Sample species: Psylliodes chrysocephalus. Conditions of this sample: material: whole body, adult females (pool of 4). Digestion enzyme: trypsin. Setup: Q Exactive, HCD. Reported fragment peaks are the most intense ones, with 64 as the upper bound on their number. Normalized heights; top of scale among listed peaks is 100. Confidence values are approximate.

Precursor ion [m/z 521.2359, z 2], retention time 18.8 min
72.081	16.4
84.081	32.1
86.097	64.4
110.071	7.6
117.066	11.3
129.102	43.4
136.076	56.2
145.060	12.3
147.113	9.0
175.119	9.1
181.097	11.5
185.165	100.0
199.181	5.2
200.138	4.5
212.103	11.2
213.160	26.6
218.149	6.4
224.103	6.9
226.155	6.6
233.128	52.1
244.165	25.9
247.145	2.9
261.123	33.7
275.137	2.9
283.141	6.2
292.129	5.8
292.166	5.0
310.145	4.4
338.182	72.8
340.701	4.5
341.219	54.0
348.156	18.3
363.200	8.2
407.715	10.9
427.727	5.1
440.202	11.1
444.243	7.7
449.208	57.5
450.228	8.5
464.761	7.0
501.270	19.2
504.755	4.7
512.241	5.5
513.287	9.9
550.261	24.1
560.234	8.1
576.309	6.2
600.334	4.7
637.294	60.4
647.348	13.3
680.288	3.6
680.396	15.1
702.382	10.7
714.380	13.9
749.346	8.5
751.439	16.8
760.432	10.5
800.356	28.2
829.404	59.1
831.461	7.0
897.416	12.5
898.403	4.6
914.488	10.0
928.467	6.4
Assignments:
* 175.119 = y1
* 338.182 = y2
* 550.261 = y4
* 637.294 = y5
* 800.356 = y6
* 897.416 = y7
* 449.208 = y7++
* 145.060 = b2
* 310.145 = y5-H2O++
* 440.202 = y7-H2O++
* 224.103 = b3-H2O
* 117.066 = a2
* 348.156 = SPY internal
* 560.234 = PYSPD internal
* 136.076 = immonium Y
Match: GSPYSPDYR, 99%
Modified residues: none; Molecular formula: C46H64N12O16; Monoisotopic mass: 1040.4563 Da; Explained intensity: 33%; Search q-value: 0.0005; Protein match: Inorganic pyrophosphatase (PSYICH_LOCUS2874, A0A9P0CF18); Residues: 61-69; Taxon: Psylliodes chrysocephalus; Precursor neutral mass: 1040.457 Da
Likely interfering peptide: LVDGGVGPEAK (2+, m/z 521.28): y1 147.113, b2 213.160, y2 218.149, y4 444.243, y5 501.270, y6 600.334, y8 714.380, y9 829.404, y10 928.467